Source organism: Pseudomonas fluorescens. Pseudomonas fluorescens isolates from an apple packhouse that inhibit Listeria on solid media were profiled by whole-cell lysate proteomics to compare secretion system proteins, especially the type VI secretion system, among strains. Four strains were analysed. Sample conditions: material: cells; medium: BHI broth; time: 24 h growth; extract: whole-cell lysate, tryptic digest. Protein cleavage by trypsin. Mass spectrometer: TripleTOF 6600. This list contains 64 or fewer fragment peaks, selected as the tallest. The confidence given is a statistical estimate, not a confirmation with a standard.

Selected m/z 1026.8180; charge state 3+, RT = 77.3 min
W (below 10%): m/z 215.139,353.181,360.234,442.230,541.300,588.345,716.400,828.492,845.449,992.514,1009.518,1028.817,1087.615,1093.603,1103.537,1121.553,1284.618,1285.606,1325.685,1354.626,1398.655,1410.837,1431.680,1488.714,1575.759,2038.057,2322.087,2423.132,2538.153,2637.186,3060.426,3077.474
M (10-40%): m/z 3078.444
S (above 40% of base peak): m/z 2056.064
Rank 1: EIQAVDTPKYNEDSGFYEFEQLDGKR - secure
Calculated monoisotopic mass: 3077.4254 Da
Precursor error: +2.2 ppm
Protein's organism: Pseudomonas fluorescens
Observed mass: 3077.432 Da
Residues the ladder does not order: E1-Q3, P8-D13, L22-D23, G24-R26
Marked peaks:
360.234	y3
588.345	y5
716.400	y6
845.449	y7
992.514	y8
1121.553	y9
1284.618	y10
1431.680	y11
1488.714	y12
1575.759	y13
2322.087	y19
2423.132	y20
2538.153	y21
2637.186	y22
1354.626	y23^2
442.230	b4
541.300	b5
1103.537	y9-H2O
353.181	b3-H2O
215.139	a2
3078.444	prec